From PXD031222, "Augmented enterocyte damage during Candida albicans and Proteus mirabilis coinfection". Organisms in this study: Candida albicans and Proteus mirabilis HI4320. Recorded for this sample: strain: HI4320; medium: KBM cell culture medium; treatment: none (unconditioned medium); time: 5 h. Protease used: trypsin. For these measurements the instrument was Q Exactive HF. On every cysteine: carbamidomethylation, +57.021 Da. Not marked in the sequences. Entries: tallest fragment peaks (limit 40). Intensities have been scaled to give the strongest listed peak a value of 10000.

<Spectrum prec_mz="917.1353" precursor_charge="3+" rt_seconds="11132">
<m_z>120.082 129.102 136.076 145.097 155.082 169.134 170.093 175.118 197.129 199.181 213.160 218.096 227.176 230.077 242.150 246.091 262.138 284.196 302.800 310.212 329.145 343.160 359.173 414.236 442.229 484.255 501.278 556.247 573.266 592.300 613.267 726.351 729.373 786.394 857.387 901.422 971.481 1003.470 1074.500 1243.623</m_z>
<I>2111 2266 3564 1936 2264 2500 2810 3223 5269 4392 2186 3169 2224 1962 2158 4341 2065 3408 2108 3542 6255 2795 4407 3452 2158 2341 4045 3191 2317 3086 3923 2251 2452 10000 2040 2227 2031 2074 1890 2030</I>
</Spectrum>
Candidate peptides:
1) VDNLMPVIIQNAISGDVLMLGYMDK | fairly confident, 90%
PTMs: none; Chemical formula: C121H201N29O37S3; Calculated monoisotopic mass: 2748.3900 Da; Precursor mass error: -2.2 ppm; Intensity explained: 36%; Bond coverage: 8 of 24; Species: Proteus mirabilis; Precursor neutral mass: 2748.384 Da; Residues whose order the peaks leave open: V1-N3, P6-L18, Y22-M23, D24-K25
Fragment matches: b3 329.145, int NLM 359.173, y5 613.267, imm(Y) 136.076, int PVI 310.212, a4 414.236, y4 556.247, int DNL 343.160, b5 573.266, y1-H2O 129.102, y6 726.351, b4 442.229, y2 262.138, y7 857.387